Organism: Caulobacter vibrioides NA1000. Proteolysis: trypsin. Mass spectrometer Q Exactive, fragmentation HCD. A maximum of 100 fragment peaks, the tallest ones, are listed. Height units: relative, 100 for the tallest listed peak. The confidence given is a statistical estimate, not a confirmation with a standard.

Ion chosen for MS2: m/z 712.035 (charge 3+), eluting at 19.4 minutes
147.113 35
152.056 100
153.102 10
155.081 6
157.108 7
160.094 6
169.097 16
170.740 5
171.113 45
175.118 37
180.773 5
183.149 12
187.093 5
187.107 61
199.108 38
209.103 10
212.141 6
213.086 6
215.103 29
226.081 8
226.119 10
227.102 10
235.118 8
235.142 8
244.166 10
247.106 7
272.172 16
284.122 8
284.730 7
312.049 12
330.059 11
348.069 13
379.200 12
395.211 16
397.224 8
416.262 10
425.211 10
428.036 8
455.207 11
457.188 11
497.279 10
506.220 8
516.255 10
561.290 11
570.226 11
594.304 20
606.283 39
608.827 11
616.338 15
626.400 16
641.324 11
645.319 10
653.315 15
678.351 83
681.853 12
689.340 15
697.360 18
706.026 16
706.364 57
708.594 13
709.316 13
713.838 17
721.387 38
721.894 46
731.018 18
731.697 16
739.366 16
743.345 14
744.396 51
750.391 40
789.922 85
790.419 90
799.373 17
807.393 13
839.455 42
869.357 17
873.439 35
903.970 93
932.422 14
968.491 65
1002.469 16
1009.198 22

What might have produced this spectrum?
TPEEVHRLGLEEGAEIQAR [99%]

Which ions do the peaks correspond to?
y1+ (175.12), y5+ (616.34), y7+ (744.40), y8+ (873.44), y9+ (1002.47), y13++ (721.39), y14++ (789.92), y15++ (839.46), y16++ (903.97), y17++ (968.49), y18+++ (678.35), b2+ (199.11), b4+ (457.19), b7++ (425.21), y1-H2O+ (157.11), a2+ (171.11), precursor-H2O+++ (706.03), precursor-NH3+++ (706.36), y13++ 13C (721.89), y14++ 13C (790.42)